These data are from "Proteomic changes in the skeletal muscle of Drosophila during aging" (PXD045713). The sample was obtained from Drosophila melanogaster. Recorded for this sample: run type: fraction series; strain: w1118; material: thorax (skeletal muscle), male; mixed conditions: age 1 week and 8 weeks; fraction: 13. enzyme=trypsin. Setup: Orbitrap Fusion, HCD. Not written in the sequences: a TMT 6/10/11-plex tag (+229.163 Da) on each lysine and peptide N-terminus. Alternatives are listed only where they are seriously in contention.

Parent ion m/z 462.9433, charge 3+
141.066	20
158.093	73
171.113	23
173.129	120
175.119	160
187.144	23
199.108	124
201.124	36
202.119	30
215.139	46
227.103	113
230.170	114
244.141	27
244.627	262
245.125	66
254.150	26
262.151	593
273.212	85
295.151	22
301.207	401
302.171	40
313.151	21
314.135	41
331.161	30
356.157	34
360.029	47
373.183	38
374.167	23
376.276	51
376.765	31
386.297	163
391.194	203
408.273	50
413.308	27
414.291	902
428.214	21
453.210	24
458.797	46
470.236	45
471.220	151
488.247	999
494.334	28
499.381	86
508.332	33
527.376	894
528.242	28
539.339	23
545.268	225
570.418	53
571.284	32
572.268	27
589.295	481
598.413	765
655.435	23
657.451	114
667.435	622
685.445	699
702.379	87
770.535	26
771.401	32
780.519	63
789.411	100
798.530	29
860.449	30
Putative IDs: {"AILASITPESR": "99%"}
Bonds covered: 10 of 10; Order not fixed by the main ion series: none
Fragment assignments: 488.25 y4 | 414.29 b2 | 527.38 b3 | 598.41 b4 | 685.45 b5 | 667.44 b5-H2O | 262.15 y2 | 589.30 y5 | 301.21 b1 | 244.63 y4++ | 391.19 y3 | 386.30 a2 | 175.12 y1 | 471.22 y4-NH3 | 199.11 int TP | 173.13 int SI-CO | 230.17 intact tag | 657.45 a5 | 227.10 int PE | 789.41 y7 | 702.38 y6 | 499.38 a3 | 273.21 a1 | 158.09 y1-NH3 | 245.13 y2-NH3 | 780.52 b6-H2O | 570.42 a4 | 215.14 int IT | 470.24 y4-H2O | 314.14 int PES | 302.17 int SIT | 373.18 y3-H2O | 201.12 int SI | 571.28 y5-H2O | 771.40 y7-H2O | 860.45 y8 | 798.53 b6 | 572.27 y5-NH3 | 244.14 y2-H2O | 770.54 a6 | 171.11 int TP-CO | 187.14 int IT-CO | 374.17 y3-NH3 | 295.15 y5++